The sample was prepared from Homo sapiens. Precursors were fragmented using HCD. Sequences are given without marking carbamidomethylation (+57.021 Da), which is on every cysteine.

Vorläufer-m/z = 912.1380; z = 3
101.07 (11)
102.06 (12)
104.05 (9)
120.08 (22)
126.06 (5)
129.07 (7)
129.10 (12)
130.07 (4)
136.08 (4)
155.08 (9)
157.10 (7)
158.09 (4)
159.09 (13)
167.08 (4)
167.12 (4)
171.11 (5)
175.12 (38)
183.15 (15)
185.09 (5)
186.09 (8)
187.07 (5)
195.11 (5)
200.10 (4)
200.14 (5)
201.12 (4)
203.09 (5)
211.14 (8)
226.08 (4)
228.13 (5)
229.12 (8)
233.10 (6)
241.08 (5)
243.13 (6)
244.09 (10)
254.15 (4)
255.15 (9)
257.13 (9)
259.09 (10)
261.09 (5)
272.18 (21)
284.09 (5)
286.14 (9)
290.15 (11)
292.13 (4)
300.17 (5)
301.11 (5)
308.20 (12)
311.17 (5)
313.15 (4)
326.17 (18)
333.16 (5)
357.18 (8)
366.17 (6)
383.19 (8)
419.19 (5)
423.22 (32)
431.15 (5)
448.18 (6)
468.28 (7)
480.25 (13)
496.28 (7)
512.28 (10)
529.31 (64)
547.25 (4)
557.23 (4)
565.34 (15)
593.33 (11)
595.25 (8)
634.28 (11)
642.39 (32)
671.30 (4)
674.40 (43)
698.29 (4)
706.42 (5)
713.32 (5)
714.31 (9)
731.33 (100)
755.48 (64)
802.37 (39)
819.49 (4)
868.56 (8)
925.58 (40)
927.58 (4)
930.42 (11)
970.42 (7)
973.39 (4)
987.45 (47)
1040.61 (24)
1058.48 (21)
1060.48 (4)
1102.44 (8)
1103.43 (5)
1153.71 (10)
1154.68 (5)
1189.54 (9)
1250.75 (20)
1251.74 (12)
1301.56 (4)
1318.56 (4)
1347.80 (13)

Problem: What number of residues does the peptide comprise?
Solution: It contains 25 residues.

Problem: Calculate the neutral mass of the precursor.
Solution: With 1.00728 as the proton mass, (m/z − 1.00728) × 3 = 2733.392 Da.

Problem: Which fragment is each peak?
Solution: {"175.12": "y1", "529.31": "y5", "642.39": "y6", "755.48": "y7", "868.56": "y8", "925.58": "y9", "1040.61": "y10", "1153.71": "y11", "1250.75": "y12", "1347.80": "y13", "674.40": "y13(2+)", "300.17": "b2", "973.39": "b8", "1102.44": "b9", "158.09": "y1-NH3", "512.28": "y5-NH3", "698.29": "b6-NH3", "272.18": "a2", "254.15": "int. PGV", "308.20": "int. PPL", "326.17": "int. PLD", "357.18": "int. INE", "383.19": "int. PLDG", "423.22": "int. PPLD", "480.25": "int. PPLDG", "496.28": "int. PLDGI", "593.33": "int. PPLDGI", "102.06": "imm E", "159.09": "imm W"}

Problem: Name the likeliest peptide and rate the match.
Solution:
* WINEDGEEELATPPLDGIILPGVTR, 99%